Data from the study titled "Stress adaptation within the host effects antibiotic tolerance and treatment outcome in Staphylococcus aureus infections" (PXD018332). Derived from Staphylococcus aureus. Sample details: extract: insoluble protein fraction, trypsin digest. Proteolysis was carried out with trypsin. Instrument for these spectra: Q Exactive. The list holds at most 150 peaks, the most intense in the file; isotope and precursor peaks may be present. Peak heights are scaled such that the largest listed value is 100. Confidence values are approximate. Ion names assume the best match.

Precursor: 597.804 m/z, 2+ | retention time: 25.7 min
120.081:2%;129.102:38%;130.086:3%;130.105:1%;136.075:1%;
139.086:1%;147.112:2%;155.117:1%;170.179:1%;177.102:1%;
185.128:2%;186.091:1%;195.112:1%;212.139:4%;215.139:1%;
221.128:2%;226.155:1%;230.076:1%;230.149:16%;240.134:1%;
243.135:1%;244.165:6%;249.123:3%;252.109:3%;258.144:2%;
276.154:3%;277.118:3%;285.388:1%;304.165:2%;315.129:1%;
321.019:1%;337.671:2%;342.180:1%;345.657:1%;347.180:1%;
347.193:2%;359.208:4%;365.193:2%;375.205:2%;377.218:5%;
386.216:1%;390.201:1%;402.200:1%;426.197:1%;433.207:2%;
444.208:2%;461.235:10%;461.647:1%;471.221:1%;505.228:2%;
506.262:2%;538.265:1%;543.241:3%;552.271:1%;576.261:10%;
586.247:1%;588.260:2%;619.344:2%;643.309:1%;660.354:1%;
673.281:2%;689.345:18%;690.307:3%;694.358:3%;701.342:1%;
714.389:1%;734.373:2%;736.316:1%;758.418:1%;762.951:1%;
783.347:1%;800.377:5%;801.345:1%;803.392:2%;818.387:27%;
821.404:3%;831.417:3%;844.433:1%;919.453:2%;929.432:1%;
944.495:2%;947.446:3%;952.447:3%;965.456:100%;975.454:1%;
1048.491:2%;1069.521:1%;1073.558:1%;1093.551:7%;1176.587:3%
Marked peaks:
- 147.112: y1
- 276.154: y2
- 347.193: y3
- 461.235: y4
- 576.261: y5
- 689.345: y6
- 818.387: y7
- 965.456: y8
- 1093.551: y9
- 230.149: b2
- 377.218: b3
- 506.262: b4
- 619.344: b5
- 734.373: b6
- 919.453: b8
- 1048.491: b9
- 129.102: y1-H2O
- 130.086: y1-NH3
- 258.144: y2-H2O
- 444.208: y4-NH3
- 800.377: y7-H2O
- 947.446: y8-H2O
- 212.139: b2-H2O
- 359.208: b3-H2O
- 215.139: int. EL-CO
- 230.076: int. DN
- 243.135: int. EL
- 249.123: int. FE-CO
- 277.118: int. FE
- 315.129: int. NAE
- 390.201: int. FEL
- 505.228: int. FELD
- 120.081: imm(F)
- 130.105: y1-H2O 13C
Ranked matches:
#1 TKFELDNAEK | 0.99
Molecular formula: C52H83N13O19; Monoisotopic mass: 1193.5928 Da; Share of listed intensity explained: 77%; Bonds covered: 9 of 9; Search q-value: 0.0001; Observed mass: 1193.593 Da